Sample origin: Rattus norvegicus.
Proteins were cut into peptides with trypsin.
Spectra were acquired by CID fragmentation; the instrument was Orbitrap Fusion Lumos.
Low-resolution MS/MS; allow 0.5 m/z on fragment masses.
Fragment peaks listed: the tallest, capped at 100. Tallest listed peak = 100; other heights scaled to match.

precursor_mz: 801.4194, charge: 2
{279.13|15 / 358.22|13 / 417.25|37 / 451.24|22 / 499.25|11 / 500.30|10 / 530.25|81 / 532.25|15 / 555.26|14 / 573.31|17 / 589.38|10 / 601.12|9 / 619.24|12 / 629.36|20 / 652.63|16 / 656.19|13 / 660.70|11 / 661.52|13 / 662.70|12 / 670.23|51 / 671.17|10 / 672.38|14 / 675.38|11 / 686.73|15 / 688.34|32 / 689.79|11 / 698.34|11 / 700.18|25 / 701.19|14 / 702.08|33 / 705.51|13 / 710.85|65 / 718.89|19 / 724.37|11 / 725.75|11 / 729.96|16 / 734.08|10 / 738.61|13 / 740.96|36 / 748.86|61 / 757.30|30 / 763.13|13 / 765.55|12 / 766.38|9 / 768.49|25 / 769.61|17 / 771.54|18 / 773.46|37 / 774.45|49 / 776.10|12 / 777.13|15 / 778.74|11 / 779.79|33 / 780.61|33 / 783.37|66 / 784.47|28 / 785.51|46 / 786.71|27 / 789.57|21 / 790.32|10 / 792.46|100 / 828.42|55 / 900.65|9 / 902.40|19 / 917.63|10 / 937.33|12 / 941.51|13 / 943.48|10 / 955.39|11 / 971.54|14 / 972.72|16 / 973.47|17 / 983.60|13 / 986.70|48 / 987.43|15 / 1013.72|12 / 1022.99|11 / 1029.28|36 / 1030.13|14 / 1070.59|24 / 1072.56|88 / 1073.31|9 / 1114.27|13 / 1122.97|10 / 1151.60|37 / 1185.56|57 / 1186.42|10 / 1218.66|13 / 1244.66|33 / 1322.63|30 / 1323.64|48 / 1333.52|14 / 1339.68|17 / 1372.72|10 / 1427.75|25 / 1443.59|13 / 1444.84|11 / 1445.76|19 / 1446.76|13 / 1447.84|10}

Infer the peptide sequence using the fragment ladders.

The uncharged mass of the precursor at m/z 801.4194 (2+) is 1600.824 Da.

y ladder as read from the C-terminus, with water plus a proton (19.018) as the base:
y 417.25: +398.23 = a gap, left open
y 532.25: +115.00 = D
y 774.45: +242.20 = a gap consistent with E + L/I, or N + Q
y 902.40: +127.95 = a gap consistent with Q, or A + G
y 973.47: +71.07 = A
y 1072.56: +99.09 = V
y 1244.66: +172.10 = a gap consistent with A + T, or D + G
What remains between the final y ion and the whole peptide (MH+)? 357.17 = Q with the terminal +229.16

b series read N-terminus first; origin at a proton (1.007):
b1 358.22: +357.21 = Q with the terminal +229.16
b3 530.25: +172.03 = a gap consistent with A + T, or D + G
b4 629.36: +99.11 = V
b 757.30: +127.94 = a gap consistent with Q, or A + G
b 828.42: +71.12 = A
b 941.51: +113.09 = L/I
b 1070.59: +129.08 = E
b 1185.56: +114.97 = D
b 1427.75: +242.19 = a gap consistent with E + L/I, or N + Q
Going from the last b ion to the whole peptide (MH+ minus water): 156.07 = R

Between the cleavages of b 757.30 and y 902.40, by the precursor mass: 56.86 = G

Together the steps give (tmt)-Q{172.03}VAGALED{242.19}R, with each open stretch written as its mass. Any L could be I.

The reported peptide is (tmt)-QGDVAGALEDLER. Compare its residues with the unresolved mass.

- GD: calculated 172.048, observed 172.03
- LE: calculated 242.127, observed 242.19
Calculated mass 1600.826 Da; observed 1600.824 Da.

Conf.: secure
Annotation: y3 at 417.25 | y4 at 532.25 | y6 at 774.45 | y8 at 902.40 | y9 at 973.47 | y10 at 1072.56 | y12 at 1244.66 | b1 at 358.22 | b3 at 530.25 | b4 at 629.36 | b6 at 757.30 | b7 at 828.42 | b8 at 941.51 | b9 at 1070.59 | b10 at 1185.56 | b12 at 1427.75 | a5 at 672.38 | p-18^2+ at 792.46 | b10 isotope at 1186.42